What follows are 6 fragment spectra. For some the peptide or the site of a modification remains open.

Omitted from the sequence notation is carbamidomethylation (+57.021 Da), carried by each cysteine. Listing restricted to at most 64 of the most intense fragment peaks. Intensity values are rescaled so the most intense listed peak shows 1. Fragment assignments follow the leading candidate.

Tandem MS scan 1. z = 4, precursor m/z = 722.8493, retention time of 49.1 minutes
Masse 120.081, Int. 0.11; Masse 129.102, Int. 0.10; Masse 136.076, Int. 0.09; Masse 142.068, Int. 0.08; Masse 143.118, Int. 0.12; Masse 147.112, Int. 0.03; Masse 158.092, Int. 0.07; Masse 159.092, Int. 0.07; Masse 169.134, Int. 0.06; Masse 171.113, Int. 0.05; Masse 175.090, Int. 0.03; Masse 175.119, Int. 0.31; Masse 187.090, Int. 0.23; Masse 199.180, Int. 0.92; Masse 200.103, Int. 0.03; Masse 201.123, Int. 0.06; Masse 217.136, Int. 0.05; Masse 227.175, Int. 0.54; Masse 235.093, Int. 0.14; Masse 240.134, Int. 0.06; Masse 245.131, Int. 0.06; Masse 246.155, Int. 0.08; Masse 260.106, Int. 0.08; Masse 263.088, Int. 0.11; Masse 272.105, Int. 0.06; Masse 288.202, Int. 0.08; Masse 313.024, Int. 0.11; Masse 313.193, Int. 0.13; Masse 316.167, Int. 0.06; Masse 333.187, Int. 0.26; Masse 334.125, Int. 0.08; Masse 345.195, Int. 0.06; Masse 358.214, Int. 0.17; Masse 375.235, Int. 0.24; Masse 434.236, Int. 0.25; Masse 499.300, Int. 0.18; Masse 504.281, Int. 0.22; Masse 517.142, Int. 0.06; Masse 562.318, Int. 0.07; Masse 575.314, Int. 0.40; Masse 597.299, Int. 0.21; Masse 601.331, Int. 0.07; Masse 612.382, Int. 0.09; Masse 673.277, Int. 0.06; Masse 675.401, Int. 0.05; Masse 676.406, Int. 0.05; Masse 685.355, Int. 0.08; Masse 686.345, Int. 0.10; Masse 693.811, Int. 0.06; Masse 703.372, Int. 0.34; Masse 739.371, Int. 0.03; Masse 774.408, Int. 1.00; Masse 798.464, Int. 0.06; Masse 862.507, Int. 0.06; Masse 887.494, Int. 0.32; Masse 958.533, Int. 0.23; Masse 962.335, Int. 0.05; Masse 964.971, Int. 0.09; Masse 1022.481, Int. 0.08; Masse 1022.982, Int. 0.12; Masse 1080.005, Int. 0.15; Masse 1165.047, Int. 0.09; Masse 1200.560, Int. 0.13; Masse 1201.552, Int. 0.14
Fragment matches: y1 +K = 147.112 | y3 +DL = 375.235 | y4 +E = 504.281 | y5 +A = 575.314 | y6 +Q = 703.372 | y7 +A = 774.408 | y8 +L = 887.494 | y9 +A = 958.533 | y11²⁺ +SR = 601.331 | y6-H2O = 685.355 | y6-NH3 = 686.345 | a1 = 129.102 | internal LAQ = 313.193 | imm F = 120.081
Potential peptides:
1. [Carbamyl]-LGDCPQFDPRRAACSRALAQAEDLK: 0.90
Mass error: -4.7 ppm
Matched intensity: 35%
Residues the ladder does not order: L1-C14, S15-R16, D23-L24

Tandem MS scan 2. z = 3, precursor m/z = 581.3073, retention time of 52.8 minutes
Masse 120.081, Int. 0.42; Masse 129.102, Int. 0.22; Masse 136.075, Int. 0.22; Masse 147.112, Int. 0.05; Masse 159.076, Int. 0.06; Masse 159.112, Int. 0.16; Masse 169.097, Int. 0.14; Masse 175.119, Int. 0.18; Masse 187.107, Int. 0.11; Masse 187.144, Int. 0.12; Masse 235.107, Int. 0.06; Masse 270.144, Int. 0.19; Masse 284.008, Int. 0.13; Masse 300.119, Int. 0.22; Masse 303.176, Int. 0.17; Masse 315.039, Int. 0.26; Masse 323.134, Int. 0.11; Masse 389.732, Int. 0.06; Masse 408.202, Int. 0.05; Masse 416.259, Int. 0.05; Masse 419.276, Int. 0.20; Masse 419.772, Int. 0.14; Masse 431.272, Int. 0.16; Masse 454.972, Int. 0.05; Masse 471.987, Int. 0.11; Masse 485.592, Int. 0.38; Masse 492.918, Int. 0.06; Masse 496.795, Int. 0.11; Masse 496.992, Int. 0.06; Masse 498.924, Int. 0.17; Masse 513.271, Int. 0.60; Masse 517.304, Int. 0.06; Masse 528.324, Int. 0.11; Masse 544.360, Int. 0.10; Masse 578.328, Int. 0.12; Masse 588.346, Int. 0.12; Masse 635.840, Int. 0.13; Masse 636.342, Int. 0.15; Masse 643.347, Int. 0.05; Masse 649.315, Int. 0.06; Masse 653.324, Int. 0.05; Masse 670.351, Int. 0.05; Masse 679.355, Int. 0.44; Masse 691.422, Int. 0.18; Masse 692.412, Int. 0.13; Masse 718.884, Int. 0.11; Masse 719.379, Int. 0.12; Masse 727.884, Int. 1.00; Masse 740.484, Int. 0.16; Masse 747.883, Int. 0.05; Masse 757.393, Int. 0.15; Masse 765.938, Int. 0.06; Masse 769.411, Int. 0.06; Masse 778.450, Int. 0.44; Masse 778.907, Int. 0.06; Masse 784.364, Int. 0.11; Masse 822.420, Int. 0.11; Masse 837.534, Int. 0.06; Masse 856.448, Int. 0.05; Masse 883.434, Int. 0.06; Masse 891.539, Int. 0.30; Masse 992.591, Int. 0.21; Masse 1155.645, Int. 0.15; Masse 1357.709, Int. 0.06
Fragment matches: y2 +RQ = 303.176 | y3 +K = 431.272 | y4 +L = 544.360 | y5 +F = 691.422 | y6 +S = 778.450 | y6²⁺ = 389.732 | y7 +L = 891.539 | y8 +T = 992.591 | y8²⁺ = 496.795 | y9 +Y = 1155.645 | y9²⁺ = 578.328 | y10²⁺ +D = 635.840 | y11 +S = 1357.709 | y11²⁺ = 679.355 | y12²⁺ +P = 727.884 | y12³⁺ = 485.592 | b2 +VS = 187.107 | y11-H2O²⁺ = 670.351 | y12-H2O²⁺ = 718.884 | y12-NH3²⁺ = 719.379 | y13-H2O²⁺ = 769.411 | b2-H2O = 169.097 | b3-H2O = 270.144 | a2 = 159.112 | internal SF = 235.107 | internal PSD = 300.119 | imm F = 120.081 | imm Y = 136.075 | y10²⁺ 13C = 636.342
Potential peptides:
1. VSTPSDYTLSFLKRQ: 0.99
Mass error: -2.6 ppm
Matched intensity: 60%
Protein match: Menin (MEN1, O00255)
Location: 592-606
Taxon: Homo sapiens
Residues the ladder does not order: V1-S2, R14-Q15

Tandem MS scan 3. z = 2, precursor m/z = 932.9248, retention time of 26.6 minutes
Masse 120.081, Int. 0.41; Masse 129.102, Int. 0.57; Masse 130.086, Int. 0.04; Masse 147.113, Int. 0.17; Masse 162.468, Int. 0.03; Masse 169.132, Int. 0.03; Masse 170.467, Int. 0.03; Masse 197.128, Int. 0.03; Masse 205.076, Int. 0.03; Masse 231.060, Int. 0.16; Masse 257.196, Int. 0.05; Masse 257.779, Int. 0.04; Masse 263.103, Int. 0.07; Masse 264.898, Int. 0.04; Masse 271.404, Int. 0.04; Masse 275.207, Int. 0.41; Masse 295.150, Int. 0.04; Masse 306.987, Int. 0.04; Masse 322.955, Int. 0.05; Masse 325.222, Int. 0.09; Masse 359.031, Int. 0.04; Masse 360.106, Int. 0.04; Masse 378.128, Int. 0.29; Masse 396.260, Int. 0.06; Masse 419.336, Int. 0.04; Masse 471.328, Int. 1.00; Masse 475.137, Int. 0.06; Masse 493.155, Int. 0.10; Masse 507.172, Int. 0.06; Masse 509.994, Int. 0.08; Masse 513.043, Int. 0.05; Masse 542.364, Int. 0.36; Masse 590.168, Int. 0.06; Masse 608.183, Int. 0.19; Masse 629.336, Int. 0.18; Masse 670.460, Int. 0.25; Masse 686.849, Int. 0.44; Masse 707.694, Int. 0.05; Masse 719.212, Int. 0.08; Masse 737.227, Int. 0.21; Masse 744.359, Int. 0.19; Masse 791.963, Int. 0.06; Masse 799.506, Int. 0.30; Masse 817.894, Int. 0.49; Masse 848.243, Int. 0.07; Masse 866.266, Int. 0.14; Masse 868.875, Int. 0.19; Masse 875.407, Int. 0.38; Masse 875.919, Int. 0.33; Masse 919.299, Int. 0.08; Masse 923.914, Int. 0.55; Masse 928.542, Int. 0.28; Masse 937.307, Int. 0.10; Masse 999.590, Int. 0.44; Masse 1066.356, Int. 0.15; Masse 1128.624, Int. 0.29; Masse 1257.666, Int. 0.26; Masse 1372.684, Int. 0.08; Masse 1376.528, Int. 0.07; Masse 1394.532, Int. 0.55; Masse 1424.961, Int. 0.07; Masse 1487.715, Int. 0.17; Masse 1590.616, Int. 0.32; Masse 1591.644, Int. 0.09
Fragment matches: y1 +K = 147.113 | y2 +K = 275.207 | y4 +PV = 471.328 | y5 +A = 542.364 | y6 +K = 670.460 | y7 +E = 799.506 | y8 +E = 928.542 | y9 +A = 999.590 | y10 +E = 1128.624 | y11 +E = 1257.666 | y11²⁺ = 629.336 | y12 +D = 1372.684 | y12²⁺ = 686.849 | y13 +D = 1487.715 | y13²⁺ = 744.359 | y14²⁺ +F = 817.894 | y15²⁺ +D = 875.407 | b2 +DD = 231.060 | b3 +F = 378.128 | b4 +D = 493.155 | b5 +D = 608.183 | b6 +E = 737.227 | b7 +E = 866.266 | b8 +A = 937.307 | b9 +E = 1066.356 | b12 +EKA = 1394.532 | y1-H2O = 129.102 | y1-NH3 = 130.086 | y2-H2O = 257.196 | b5-H2O = 590.168 | b6-H2O = 719.212 | b8-H2O = 919.299 | precursor-H2O²⁺ = 923.914 | internal PV-CO = 169.132 | internal PV = 197.128 | internal DF = 263.103 | internal PVK = 325.222 | internal KAPV = 396.260 | internal FDDE = 507.172 | imm F = 120.081
Potential peptides:
1. DDFDDEEAEEKAPVKK: 0.99
Mass error: -1.3 ppm
Matched intensity: 84%
Protein match: Nucleophosmin (NPM1, P06748)
Location: 179-194
Taxon: Homo sapiens
Residues the ladder does not order: P13-V14

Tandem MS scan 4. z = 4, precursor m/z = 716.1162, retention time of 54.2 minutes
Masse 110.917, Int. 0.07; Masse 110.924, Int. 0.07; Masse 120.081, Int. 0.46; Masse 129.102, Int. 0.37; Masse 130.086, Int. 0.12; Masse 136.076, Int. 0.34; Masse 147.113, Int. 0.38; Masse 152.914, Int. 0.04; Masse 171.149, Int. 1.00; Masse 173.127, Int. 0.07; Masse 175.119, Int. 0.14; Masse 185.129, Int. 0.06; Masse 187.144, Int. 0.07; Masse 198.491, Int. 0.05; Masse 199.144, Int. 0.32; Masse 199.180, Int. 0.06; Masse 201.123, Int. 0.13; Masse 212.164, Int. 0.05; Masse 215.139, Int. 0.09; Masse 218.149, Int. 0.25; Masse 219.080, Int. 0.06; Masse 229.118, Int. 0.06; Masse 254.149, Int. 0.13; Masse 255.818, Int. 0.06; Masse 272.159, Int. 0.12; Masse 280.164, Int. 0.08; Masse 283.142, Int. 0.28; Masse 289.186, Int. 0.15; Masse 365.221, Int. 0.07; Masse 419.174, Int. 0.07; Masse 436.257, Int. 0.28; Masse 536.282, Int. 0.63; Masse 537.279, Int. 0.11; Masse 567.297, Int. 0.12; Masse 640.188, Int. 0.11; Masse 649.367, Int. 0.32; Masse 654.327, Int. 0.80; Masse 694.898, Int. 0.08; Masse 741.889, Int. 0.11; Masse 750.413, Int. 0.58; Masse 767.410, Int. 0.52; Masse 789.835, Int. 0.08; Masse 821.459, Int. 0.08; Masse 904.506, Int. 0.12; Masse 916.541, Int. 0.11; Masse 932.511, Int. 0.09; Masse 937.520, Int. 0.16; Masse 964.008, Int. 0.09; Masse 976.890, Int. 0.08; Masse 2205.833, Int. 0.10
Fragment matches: y1 +K = 147.113 | y2 +A = 218.149 | y3 +A = 289.186 | y4 +F = 436.257 | y5 +M = 567.297 | y6 +S = 654.327 | y7 +L = 767.410 | y9 +GI = 937.520 | y1-H2O = 129.102 | y1-NH3 = 130.086 | y2-NH3 = 201.123 | y3-NH3 = 272.159 | internal VV-CO = 171.149 | internal VV = 199.144 | internal SM = 219.080 | internal LD = 229.118 | imm F = 120.081
Potential peptides:
1. [Carbamyl]-N[Deamidated]PHIFKDKVVLDVGCGTGILSMFAAK: 0.70
2. [Carbamyl]-NPHIFKDKVVLDVGCGTGILSMFAAK selected as M+1: 0.15
Protein match: Protein arginine N-methyltransferase 3 (PRMT3, O60678)
Location: 250-275
Taxon: Homo sapiens

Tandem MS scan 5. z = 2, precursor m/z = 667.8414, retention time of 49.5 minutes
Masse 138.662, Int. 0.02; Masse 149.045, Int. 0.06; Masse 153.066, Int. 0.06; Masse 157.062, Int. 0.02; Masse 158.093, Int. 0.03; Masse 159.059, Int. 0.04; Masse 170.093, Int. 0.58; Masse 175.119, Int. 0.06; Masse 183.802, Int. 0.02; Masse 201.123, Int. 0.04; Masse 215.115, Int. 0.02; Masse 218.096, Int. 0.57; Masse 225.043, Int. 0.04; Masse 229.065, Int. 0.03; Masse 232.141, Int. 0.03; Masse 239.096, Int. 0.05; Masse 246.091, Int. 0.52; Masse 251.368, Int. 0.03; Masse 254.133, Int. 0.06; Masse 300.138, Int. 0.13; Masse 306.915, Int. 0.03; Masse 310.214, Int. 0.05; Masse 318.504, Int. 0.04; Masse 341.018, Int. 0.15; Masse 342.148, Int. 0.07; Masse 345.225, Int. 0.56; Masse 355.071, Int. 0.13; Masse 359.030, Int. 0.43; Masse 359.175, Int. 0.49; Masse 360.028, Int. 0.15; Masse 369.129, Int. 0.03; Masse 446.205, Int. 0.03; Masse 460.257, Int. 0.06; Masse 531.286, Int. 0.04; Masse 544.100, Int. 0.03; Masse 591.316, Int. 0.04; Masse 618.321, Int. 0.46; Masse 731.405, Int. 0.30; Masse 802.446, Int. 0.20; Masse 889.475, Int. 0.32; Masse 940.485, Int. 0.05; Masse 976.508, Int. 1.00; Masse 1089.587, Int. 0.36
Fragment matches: y1 +R = 175.119 | y2 +G = 232.141 | y3 +L = 345.225 | y4 +D = 460.257 | y5 +A = 531.286 | y6 +S = 618.321 | y7 +I = 731.405 | y8 +A = 802.446 | y9 +S = 889.475 | y10 +S = 976.508 | y11 +I = 1089.587 | b2 +NM = 246.091 | b3 +I = 359.175 | b4 +S = 446.205 | y1-NH3 = 158.093 | y2-NH3 = 215.115 | b2-NH3 = 229.065 | b3-NH3 = 342.148 | a2 = 218.096 | internal IS = 201.123
Potential peptides:
1. NMISSAISADLGR: 0.99
Mass error: +1.7 ppm
Matched intensity: 70%
Protein match: Sugar phosphate exchanger 3 (SLC37A3, Q8NCC5)
Location: 400-412
Taxon: Homo sapiens
Residues the ladder does not order: N1-M2

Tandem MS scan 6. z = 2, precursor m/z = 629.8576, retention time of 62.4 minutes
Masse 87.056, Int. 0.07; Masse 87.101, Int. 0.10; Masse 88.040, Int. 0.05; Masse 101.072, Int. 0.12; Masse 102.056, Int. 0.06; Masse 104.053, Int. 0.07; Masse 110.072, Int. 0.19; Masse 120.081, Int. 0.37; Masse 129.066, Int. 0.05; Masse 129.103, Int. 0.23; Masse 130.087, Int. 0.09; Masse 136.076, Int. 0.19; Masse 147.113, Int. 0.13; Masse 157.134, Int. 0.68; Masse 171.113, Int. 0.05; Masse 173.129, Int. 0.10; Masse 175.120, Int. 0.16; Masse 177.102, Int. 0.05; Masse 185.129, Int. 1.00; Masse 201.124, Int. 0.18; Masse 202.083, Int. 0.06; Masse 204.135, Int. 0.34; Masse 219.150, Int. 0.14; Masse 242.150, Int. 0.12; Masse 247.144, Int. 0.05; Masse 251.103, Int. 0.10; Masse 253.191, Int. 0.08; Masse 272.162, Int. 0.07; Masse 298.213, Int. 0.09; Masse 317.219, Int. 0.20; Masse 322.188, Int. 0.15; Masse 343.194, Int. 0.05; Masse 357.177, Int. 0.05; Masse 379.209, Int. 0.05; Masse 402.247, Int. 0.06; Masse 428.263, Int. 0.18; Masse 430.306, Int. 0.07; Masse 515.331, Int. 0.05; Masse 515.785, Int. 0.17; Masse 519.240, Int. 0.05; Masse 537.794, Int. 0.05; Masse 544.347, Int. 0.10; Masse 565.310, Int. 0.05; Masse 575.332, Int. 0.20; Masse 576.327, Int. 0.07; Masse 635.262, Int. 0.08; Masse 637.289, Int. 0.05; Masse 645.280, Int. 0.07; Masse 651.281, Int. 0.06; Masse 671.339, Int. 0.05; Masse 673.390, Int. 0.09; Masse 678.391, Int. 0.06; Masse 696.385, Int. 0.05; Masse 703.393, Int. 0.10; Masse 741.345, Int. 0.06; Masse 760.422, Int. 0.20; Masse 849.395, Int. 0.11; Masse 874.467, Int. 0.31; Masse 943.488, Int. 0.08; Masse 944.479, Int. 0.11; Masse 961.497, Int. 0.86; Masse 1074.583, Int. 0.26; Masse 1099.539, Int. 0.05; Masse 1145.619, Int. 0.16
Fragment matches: y1 +K = 147.113 | y2 +G = 204.135 | y3 +L = 317.219 | y4 +L = 430.306 | y5 +N = 544.347 | y6 +E = 673.390 | y7 +S = 760.422 | y8 +N = 874.467 | y9 +S = 961.497 | y10 +I = 1074.583 | y10²⁺ = 537.794 | y11 +A = 1145.619 | b2 +IA = 185.129 | b3 +I = 298.213 | y1-H2O = 129.103 | y1-NH3 = 130.087 | y9-H2O = 943.488 | y9-NH3 = 944.479 | a2 = 157.134 | internal LG = 171.113 | internal IS-CO = 173.129 | internal IS = 201.124 | internal SN = 202.083 | internal AIS = 272.162 | internal ENL = 357.177 | imm N = 87.056 | imm E = 102.056
Potential peptides:
1. IAISNSENLLGK: 0.99
Mass error: +6.2 ppm
Matched intensity: 61%
Protein match: Proliferation marker protein Ki-67 (MKI67, P46013)
Location: 775-786
Taxon: Homo sapiens
Residues the ladder does not order: none

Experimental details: In terms of species, the sample is from Homo sapiens. Fragmented by HCD.